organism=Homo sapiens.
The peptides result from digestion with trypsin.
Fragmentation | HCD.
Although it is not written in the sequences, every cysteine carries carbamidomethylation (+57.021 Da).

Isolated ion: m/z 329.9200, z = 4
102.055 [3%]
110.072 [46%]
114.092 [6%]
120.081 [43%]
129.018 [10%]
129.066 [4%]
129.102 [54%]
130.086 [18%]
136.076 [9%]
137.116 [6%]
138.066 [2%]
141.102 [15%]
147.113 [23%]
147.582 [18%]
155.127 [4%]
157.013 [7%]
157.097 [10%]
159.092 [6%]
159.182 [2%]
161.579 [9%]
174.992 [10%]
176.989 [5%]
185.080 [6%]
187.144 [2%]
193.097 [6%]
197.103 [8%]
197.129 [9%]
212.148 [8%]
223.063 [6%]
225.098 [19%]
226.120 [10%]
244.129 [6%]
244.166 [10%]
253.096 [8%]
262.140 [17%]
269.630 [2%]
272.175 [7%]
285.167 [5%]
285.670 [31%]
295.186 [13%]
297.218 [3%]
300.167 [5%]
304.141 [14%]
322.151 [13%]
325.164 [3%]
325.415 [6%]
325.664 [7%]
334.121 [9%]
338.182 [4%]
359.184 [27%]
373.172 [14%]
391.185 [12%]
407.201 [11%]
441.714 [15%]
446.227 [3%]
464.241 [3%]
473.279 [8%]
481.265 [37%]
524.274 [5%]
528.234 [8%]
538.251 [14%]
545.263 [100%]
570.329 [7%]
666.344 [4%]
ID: PSHLTN[Deamidated]KFEDK, probability 80%; or PSHLTNKFEDK selected as M+1, probability 10%
Either deamidation, or the instrument picked a heavier isotope.
Source protein: Protein disulfide-isomerase A3 (PDIA3, P30101); Protein's organism: Homo sapiens
Ion assignments, taking the likeliest candidate:
129.102,y1-H2O
110.072,Imm-H
120.081,Imm-F
147.113,y1
130.086,y1-NH3
262.140,y2
441.714,y7^2+
538.251,y4
373.172,y3-H2O
304.141,b3-H2O
322.151,b3
391.185,y3
407.201,y10^3+
157.097,a2
161.579,b3^2+
325.664,parent-NH3^4+
325.415,parent-H2O^4+
244.129,y2-H2O
666.344,y5
338.182,internal-SHL
325.164,y5-NH3^2+
102.055,Imm-E
269.630,y4^2+